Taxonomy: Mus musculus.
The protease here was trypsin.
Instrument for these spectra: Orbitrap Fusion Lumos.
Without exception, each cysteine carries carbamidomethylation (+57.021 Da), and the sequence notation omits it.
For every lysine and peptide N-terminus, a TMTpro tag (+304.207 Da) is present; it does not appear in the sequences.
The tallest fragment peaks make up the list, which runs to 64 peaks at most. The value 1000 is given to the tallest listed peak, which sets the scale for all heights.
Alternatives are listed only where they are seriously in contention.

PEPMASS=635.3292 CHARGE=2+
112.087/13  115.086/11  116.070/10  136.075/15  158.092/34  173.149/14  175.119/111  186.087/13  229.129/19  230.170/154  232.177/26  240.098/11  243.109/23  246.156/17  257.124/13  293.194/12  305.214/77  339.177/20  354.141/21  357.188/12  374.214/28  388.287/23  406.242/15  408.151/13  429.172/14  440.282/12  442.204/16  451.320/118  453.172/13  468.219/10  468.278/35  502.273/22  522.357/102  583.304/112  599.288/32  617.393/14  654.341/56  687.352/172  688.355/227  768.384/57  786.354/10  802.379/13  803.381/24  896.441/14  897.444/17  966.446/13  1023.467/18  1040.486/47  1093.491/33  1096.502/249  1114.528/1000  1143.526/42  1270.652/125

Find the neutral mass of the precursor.
Taking the proton mass 1.00728 off the m/z and then multiplying by 2 gives 1268.644 Da.

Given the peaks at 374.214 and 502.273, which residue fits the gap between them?
Observed 128.059, residue mass 128.059, matched to glutamine (Q).

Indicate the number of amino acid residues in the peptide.
It has 8 residues.

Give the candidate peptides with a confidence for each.
YDANQQAR, 0.99

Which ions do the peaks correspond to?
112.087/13[imm(R-17)]  115.086/11[unassigned]  116.070/10[unassigned]  136.075/15[imm(Y)]  158.092/34[y_1-17]  173.149/14[unassigned]  175.119/111[y_1]  186.087/13[unassigned]  229.129/19[y_2-17]  230.170/154[unassigned]  232.177/26[unassigned]  240.098/11[unassigned]  243.109/23[unassigned]  246.156/17[y_2]  257.124/13[unassigned]  293.194/12[unassigned]  305.214/77[intact tag]  339.177/20[unassigned]  354.141/21[unassigned]  357.188/12[y_3-17]  374.214/28[y_3]  388.287/23[unassigned]  406.242/15[unassigned]  408.151/13[unassigned]  429.172/14[DANQ internal]  440.282/12[a_1]  442.204/16[ANQQ internal]  451.320/118[unassigned]  453.172/13[unassigned]  468.219/10[unassigned]  468.278/35[b_1]  502.273/22[y_4]  522.357/102[unassigned]  583.304/112[b_2]  599.288/32[y_5-17]  617.393/14[unassigned]  654.341/56[b_3]  687.352/172[y_6]  688.355/227[unassigned]  768.384/57[b_4]  786.354/10[unassigned]  802.379/13[y_7]  803.381/24[unassigned]  896.441/14[b_5]  897.444/17[unassigned]  966.446/13[unassigned]  1023.467/18[unassigned]  1040.486/47[unassigned]  1093.491/33[unassigned]  1096.502/249[unassigned]  1114.528/1000[unassigned]  1143.526/42[unassigned]  1270.652/125[unassigned]

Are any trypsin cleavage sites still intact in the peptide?
There are none.

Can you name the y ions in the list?
y1, y2, y3, y4, y6 and y7.